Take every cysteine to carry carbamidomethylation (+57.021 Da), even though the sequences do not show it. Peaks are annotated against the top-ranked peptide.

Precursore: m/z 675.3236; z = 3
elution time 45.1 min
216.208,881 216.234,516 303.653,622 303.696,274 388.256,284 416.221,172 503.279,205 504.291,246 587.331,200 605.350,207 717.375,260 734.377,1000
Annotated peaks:
388.256	y3 +LQK
503.279	y4 +D
717.375	y6 +DV
504.291	b4
605.350	b5 +T
734.377	b6 +E
587.331	b5-H2O
Top candidate: RISFTESQDDQDVDLQK
Confidence: fairly confident, 90%
Lower-ranked matches: none
PTMs: none
Molecular formula: C84H134N24O34
Cleavages seen: 6 of 16
Taxon: Streptococcus mutans
Order not shown by the fragments: R1-F4, S7-Q11, D12-V13, L15-K17

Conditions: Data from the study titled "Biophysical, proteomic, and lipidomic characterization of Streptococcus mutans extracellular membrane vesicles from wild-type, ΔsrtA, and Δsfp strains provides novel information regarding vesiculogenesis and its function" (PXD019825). Species: Streptococcus mutans serotype C. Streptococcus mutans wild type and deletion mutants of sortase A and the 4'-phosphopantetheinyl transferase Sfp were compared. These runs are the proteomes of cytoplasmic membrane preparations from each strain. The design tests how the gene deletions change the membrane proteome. Sample details: material: cytoplasmic membrane; medium: Terleckyj defined medium; genotype: wild type. The peptides result from digestion with trypsin. Data acquired on Q Exactive HF.